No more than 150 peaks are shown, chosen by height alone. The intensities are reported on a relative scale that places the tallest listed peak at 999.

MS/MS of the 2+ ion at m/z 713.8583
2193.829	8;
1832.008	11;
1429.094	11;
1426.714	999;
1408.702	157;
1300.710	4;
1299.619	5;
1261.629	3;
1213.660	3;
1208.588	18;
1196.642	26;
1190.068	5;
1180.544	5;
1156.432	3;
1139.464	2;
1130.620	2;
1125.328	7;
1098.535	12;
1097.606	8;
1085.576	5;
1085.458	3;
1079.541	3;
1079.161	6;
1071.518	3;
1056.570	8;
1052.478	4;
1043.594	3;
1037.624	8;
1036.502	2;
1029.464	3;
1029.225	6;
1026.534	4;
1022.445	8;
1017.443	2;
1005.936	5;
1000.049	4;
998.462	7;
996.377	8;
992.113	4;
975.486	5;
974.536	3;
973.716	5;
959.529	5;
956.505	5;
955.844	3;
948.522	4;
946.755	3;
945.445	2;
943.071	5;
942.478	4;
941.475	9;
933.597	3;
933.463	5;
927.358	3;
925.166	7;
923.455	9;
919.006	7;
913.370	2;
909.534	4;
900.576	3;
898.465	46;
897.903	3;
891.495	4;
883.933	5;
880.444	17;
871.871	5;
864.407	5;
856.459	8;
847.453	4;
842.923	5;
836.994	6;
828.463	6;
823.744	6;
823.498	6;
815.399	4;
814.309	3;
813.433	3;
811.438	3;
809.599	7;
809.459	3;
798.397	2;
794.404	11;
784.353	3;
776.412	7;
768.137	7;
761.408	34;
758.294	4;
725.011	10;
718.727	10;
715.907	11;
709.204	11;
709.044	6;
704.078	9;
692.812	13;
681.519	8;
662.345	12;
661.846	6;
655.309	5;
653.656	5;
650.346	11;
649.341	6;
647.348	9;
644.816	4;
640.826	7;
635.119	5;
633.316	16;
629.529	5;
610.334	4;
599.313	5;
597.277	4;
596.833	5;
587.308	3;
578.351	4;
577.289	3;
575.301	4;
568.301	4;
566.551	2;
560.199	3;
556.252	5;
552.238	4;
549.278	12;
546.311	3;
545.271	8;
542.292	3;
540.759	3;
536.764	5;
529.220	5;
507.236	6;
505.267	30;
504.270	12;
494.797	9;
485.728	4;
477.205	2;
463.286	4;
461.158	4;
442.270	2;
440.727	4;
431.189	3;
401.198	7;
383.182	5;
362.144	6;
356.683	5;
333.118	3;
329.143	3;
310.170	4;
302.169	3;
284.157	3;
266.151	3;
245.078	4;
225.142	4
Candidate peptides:
  ETVAQHKEERLS, very strong
Elemental formula: C59H99N19O22; Precursor mass error: -13.4 ppm; Source protein: Reticulon-4 (Rtn4, Q9JK11); Residues: 753-764; Protein's organism: Rattus norvegicus; Order taken from the database: L11-S12
Peak identities:
p 1426.714
y7 898.465
y6 761.408
y10 1196.642
b10 1208.588
y7-H2O 880.444
y5 633.316
y9(2+) 549.278
y4 504.270
b7 794.404
b8 923.455
b7-H2O 776.412
b4 401.198
y11-NH3(2+) 640.826
y11(2+) 649.341
b4-H2O 383.182
b9 1052.478
y7-H2O(2+) 440.727
y8 1026.534
a3 302.169
y9-NH3(2+) 540.759
y9-H2O 1079.541

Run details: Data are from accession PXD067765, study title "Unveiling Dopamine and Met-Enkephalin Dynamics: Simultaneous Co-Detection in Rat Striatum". This sample is of Rattus norvegicus origin. Recorded for this sample: material: striatal slice releasate; extract: C18 microbead capture. The peptides under study were measured in the absence of a protease digestion step. The peptides were measured on timsTOF Pro 2.